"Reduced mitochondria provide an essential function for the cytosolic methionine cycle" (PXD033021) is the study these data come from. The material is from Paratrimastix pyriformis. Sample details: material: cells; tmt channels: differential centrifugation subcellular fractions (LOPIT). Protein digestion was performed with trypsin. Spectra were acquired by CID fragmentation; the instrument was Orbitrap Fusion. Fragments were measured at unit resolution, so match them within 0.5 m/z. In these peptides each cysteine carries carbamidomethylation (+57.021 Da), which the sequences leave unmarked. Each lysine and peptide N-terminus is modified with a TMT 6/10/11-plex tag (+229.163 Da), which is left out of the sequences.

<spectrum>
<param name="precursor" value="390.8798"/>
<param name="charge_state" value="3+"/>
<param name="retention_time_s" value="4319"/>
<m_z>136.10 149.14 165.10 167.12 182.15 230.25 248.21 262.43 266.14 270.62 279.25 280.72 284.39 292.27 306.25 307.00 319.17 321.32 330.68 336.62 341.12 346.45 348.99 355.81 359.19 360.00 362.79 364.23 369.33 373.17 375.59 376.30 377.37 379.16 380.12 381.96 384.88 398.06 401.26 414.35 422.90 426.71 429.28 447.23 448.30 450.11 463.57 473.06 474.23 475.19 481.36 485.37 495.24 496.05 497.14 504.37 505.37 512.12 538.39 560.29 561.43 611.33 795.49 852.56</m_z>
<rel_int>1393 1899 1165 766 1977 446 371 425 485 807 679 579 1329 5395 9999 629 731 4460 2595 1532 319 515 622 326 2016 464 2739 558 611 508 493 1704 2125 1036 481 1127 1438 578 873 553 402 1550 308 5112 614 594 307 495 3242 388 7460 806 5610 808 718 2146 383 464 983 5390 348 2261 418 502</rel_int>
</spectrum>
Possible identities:
1. FPHLAGHY, probability 99%
Modifications: only the fixed ones | Formula: C54[13C]4H80N13[15N]O12 | Precursor mass error: -0.8 ppm | Share of listed intensity explained: 52% | Peptide ends: one end was not made by the enzyme | Stretches of unproven order: none
Peak identities:
182.15 y1
319.17 y2
376.30 y3
447.23 y4
560.29 y5
280.72 y5^2
377.37 b1
474.23 b2
611.33 b3
306.25 b3^2
362.79 b4^2
795.49 b5
852.56 b6
426.71 b6^2
495.24 b7^2
330.68 b7^3
384.88 prec-H2O^3
136.10 immonium Y
448.30 y4 iso1
475.19 b2 iso1
561.43 y5 iso1